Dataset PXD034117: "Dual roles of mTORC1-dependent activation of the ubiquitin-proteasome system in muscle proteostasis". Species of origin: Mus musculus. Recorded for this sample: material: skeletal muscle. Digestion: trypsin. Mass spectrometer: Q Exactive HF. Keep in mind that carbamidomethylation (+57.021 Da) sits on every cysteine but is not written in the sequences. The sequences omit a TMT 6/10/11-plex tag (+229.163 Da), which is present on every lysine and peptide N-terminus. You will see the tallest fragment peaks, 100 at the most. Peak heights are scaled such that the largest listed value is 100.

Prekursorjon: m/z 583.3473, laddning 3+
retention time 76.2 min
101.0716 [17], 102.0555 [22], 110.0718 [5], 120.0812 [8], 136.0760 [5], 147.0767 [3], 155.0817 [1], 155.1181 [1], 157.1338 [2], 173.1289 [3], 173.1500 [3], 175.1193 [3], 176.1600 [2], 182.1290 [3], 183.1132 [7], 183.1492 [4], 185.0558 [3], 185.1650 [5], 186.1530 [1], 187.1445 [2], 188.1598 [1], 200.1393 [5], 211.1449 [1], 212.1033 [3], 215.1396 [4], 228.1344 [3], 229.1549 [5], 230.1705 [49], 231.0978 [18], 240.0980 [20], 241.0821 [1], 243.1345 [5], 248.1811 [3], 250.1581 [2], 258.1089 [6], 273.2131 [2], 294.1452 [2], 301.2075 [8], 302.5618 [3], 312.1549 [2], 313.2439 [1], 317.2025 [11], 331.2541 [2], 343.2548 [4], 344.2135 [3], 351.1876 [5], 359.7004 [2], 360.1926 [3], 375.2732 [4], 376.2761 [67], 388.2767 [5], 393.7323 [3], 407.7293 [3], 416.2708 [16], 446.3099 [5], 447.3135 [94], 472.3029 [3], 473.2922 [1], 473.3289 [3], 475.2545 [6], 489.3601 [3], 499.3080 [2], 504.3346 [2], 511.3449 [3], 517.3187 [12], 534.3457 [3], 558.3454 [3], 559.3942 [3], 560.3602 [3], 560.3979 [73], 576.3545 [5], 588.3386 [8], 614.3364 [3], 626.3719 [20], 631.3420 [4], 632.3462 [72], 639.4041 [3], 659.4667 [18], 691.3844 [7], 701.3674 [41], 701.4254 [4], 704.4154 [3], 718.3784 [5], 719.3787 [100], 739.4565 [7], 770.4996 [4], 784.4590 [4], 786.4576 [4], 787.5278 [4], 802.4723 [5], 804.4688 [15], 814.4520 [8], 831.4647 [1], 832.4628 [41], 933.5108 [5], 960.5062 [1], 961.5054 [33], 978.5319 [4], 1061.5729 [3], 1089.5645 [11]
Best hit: SVTDSLEQVLAK
Posterior probability: 0.99
Mods: only the fixed ones
Elemental formula: C71[13C]8H136N16[15N]2O25
Theoretical neutral mass: 1747.0133 Da
Error: +3.9 ppm
Protein: Nebulin (Neb, A0A571BF58)
Taxon: Mus musculus
Termini: one end was not made by the enzyme
Residues the ladder does not order: none
Annotated peaks: 101.0716: imm(Q); 102.0555: imm(E); 200.1393: internal-QV-CO; 215.1396: internal-LE-CO; 228.1344: internal-QV; 230.1705: tag ion; 240.0980: internal-EQ-H2O; 243.1345: internal-LE; 258.1089: internal-EQ; 317.2025: b1; 376.2761: y1; 388.2767: a2; 416.2708: b2; 447.3135: y2; 499.3080: b3-H2O; 517.3187: b3; 560.3979: y3; 614.3364: b4-H2O; 632.3462: b4; 659.4667: y4; 691.3844: a5; 701.3674: b5-H2O; 719.3787: b5; 770.4996: y5-NH3; 787.5278: y5; 804.4688: a6; 814.4520: b6-H2O; 832.4628: b6; 933.5108: a7; 961.5054: b7; 1061.5729: a8; 1089.5645: b8